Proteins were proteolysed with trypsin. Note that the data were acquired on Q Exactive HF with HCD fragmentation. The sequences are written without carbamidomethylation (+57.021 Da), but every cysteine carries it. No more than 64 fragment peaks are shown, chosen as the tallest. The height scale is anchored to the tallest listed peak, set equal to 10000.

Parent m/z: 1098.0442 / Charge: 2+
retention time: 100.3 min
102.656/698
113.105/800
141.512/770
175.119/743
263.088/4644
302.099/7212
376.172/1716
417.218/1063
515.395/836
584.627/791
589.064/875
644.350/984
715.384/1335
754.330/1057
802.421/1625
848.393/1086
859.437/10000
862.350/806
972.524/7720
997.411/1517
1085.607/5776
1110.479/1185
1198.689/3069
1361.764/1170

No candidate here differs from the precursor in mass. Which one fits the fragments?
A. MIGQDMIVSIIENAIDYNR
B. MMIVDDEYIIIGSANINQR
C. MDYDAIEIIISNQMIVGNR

The answer is B, MMIVDDEYIIIGSANINQR.

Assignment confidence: high, 99%
Peak annotations:
175.119 y1
417.218 y3
644.350 y5
715.384 y6
802.421 y7
859.437 y8
972.524 y9
1085.607 y10
1198.689 y11
1361.764 y12
263.088 b2
376.172 b3
997.411 b8
1110.479 b9